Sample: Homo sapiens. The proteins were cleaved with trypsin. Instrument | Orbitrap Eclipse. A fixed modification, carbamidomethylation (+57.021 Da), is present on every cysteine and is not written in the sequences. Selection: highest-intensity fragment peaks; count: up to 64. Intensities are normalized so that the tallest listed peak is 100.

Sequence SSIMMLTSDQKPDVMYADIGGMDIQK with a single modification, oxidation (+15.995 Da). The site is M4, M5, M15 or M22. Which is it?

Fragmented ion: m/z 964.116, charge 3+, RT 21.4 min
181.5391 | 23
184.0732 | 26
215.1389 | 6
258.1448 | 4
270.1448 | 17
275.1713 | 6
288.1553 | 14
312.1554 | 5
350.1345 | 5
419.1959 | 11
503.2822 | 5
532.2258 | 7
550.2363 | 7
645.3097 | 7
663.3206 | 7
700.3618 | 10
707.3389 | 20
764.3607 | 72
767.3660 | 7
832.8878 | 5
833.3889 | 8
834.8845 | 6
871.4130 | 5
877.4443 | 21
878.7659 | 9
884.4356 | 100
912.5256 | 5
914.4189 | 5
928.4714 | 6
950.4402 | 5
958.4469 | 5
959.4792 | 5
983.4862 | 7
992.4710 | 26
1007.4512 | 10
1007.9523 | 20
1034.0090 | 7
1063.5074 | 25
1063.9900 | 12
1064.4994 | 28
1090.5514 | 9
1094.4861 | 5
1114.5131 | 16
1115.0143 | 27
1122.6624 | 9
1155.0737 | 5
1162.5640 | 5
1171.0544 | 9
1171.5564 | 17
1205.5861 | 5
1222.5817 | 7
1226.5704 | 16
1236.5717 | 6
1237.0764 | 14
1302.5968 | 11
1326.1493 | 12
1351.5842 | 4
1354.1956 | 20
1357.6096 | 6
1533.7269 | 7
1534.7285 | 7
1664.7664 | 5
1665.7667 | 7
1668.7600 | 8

Modified at M22: SSIMMLTSDQKPDVMYADIGGM[Oxidation]DIQK. Compatible with y8 at 877.4443, y9 at 992.4710 and y10 at 1063.5074: M22. Not compatible: M15. Checked against b7 at 764.3607, y9 at 992.4710 and y10 at 1063.5074: M22 fits, no fit for M5. b7 at 764.3607, y9 at 992.4710 and y10 at 1063.5074 can be explained by M22 but not by M4.

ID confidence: almost certain
Peak assignments: 275.1713 is y2, 503.2822 is y4, 707.3389 is y6, 877.4443 is y8, 992.4710 is y9, 1063.5074 is y10, 1226.5704 is y11, 1357.6096 is y12, 1668.7600 is y15, 834.8845 is y15^2, 1114.5131 is y20^2, 1171.0544 is y21^2, 1236.5717 is y22^2, 288.1553 is b3, 419.1959 is b4, 550.2363 is b5, 663.3206 is b6, 764.3607 is b7, 1094.4861 is b10, 1222.5817 is b11, 1533.7269 is b14, 767.3660 is b14^2, 1664.7664 is b15, 832.8878 is b15^2, 914.4189 is b16^2, 1007.4512 is b18^2, 1063.9900 is b19^2, 258.1448 is y2-NH3, 700.3618 is y7-CH4SO, 928.4714 is y9-CH4SO, 270.1448 is b3-H2O, 532.2258 is b5-H2O, 645.3097 is b6-H2O, 833.3889 is b8-H2O, 1302.5968 is b12-NH3, 958.4469 is prec-NH3^3, 215.1389 is internal-LT, 312.1554 is internal-PDV, 350.1345 is internal-YAD, 1007.9523 is b18^2 M+1, 1064.4994 is b19^2 M+1, 1115.0143 is y20^2 M+1, 1171.5564 is y21^2 M+1, 1237.0764 is y22^2 M+1, 1534.7285 is b14 M+1, 1665.7667 is b15 M+1